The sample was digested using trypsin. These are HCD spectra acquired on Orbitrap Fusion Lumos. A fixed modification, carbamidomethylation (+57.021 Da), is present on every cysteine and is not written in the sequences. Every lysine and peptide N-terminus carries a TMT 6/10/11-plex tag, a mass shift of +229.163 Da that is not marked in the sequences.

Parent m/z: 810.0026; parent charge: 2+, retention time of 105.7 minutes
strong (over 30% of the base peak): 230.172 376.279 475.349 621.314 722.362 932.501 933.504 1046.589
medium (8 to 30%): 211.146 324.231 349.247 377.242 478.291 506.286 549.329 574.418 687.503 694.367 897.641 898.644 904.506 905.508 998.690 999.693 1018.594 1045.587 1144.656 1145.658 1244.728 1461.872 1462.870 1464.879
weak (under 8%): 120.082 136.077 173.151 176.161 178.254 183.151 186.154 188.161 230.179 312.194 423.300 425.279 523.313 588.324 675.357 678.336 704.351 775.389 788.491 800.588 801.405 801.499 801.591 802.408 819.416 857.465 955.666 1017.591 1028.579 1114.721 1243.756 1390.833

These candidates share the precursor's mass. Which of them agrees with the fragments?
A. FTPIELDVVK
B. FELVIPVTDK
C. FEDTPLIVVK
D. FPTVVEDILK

Answer C: FEDTPLIVVK. The number of matched b and y ions is 7 for A, 3 for B, 15 for C and 2 for D.

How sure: 0.99
Peak labels: y1 376.279, y2 475.349, y3 574.418, y4 687.503, y5 800.588, y6 897.641, y7 998.690, b1 377.242, b2 506.286, b3 621.314, b4 722.362, b5 819.416, b6 932.501, b7 1045.587, b8 1144.656, b4-H2O 704.351, b5-H2O 801.405, a1 349.247, a2 478.291, a4 694.367, a6 904.506, a7 1017.591, internal-PL-CO 183.151, internal-PL 211.146, internal-TPL 312.194, internal-PLI 324.231, internal-PLIV 423.300, internal-TPLI 425.279, immonium F 120.082, whole tag 230.172, a6 isotope 905.508